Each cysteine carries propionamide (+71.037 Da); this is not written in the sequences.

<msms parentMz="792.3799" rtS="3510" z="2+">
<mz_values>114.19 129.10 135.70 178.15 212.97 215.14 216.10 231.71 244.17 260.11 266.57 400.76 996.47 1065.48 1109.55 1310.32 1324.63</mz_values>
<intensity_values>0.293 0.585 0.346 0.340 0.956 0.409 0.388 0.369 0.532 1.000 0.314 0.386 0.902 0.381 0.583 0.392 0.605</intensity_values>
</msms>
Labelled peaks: 244.17: y2 +PK, 996.47: y9, 1109.55: y10 +I, 1324.63: y12 +SQ, 260.11: b2 +MQ, 129.10: y1-H2O
Proposed peptides:
1. MQSQIGGEFQSFPK (0.90)
Modifications: none
Precursor mass error: +0.2 ppm
Matched intensity: 48%
Cleavages seen: 4 of 13
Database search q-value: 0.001

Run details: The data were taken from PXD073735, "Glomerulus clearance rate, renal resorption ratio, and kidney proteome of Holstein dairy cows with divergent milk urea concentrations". organism=Bos taurus. Sample details: strain: German Holstein; material: kidney cortex and medulla; medium: total mixed ration, 15% crude protein. Digestion was done with trypsin. Measurements were performed with Q Exactive HF as the instrument.